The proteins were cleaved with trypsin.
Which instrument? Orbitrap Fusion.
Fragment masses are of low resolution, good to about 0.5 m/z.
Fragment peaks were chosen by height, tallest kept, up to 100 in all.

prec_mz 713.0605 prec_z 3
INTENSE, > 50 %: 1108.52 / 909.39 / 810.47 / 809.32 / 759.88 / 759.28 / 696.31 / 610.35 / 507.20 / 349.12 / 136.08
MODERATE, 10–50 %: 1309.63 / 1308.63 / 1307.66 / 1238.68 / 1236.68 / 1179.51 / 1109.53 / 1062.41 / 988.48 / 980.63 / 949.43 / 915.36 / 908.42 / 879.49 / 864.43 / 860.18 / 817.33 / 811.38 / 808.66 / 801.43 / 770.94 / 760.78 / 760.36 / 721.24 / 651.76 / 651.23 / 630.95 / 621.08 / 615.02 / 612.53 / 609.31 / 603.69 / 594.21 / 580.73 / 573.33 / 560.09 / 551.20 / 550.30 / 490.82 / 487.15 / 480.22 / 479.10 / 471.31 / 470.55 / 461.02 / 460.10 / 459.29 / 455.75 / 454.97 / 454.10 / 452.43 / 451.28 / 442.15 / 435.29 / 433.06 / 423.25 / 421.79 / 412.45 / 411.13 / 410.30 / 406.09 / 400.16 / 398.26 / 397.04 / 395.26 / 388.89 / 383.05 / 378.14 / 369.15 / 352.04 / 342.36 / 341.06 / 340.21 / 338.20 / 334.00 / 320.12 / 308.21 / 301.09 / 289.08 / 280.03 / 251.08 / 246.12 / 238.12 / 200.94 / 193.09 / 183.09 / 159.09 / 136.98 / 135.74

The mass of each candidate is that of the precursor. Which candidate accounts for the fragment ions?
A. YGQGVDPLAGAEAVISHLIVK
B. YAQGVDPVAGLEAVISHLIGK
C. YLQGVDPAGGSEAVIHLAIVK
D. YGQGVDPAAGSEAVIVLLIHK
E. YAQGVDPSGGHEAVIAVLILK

Candidate A.

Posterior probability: 0.99
Assignments:
  136.08 immonium Y
  246.12 y_2
  349.12 b_3
  406.09 b_4
  487.15 b_5-H2O
  609.31 y_5
  696.31 y_6
  721.24 b_15 2+
  759.88 y_15 2+
  809.32 y_7
  817.33 y_16 2+
  908.42 y_8
  1108.52 y_10
  1109.53 y_10 iso1
  1179.51 y_11
  1236.68 y_12
  1307.66 y_13